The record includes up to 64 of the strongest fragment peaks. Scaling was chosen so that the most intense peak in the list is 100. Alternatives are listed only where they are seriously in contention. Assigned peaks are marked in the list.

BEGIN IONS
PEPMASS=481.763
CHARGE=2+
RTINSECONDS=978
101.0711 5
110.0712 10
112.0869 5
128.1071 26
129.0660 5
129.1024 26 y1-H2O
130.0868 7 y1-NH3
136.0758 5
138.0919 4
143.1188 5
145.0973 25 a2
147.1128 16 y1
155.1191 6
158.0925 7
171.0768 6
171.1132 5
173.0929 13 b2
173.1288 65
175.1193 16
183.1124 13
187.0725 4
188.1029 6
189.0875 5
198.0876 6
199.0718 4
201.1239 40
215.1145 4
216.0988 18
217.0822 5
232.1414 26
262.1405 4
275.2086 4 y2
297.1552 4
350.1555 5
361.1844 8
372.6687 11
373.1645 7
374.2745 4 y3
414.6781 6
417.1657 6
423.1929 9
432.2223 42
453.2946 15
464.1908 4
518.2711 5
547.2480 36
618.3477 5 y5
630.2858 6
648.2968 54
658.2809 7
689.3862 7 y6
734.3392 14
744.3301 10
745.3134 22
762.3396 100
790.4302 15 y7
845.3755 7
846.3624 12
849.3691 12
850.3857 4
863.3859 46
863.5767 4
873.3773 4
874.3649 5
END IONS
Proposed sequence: TATAEDVKK - probable
Mods: none; Share of listed intensity explained: 14%; Backbone bonds with an ion: 6 of 8; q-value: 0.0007; Protein: J domain-containing protein (100302620, A0A8R2C6Y1); Protein's organism: Bombyx mori; Observed mass: 961.511 Da
Probably mixed in: VTNTDAEGR, 2+, precursor 481.73. Ions: y1 175.1193, b2 201.1239, y2 232.1414, y3 361.1844, y4 432.2223, y5 547.2480, y6 648.2968, y7 762.3396, y8 863.3859

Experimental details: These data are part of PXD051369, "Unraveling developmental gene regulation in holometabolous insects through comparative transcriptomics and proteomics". Taxonomy: Bombyx mori. Recorded for this sample: material: whole animal; time: pupa, day 3 post-pupation; stage: pupa. Enzyme: trypsin. Acquisition details: instrument Orbitrap Exploris 480, fragmentation HCD.